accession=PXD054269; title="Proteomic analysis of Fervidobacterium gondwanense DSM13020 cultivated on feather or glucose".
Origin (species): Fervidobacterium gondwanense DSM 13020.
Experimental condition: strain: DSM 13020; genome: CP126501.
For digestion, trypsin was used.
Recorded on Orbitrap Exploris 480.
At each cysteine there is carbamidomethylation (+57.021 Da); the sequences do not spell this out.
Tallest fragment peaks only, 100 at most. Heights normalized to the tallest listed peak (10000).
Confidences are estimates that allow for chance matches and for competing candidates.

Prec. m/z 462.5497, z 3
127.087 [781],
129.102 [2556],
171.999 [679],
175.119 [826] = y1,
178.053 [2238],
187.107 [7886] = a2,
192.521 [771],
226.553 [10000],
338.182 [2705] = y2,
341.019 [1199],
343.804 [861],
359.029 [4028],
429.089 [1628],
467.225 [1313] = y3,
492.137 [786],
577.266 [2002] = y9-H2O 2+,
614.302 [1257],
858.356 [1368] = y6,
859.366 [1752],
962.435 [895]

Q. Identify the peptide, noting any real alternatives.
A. DVQGKDEFEYR
Match confidence: secure

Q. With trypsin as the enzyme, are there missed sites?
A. 1, namely after K5.

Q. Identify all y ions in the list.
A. y1, y2, y3 and y6.

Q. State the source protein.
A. DUF4350 domain-containing protein (SAMN02745226_00470, A0A1M7S4X4), residues 308 to 318.

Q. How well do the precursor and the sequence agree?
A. Calculated m/z: 462.5492; error: +1.0 ppm.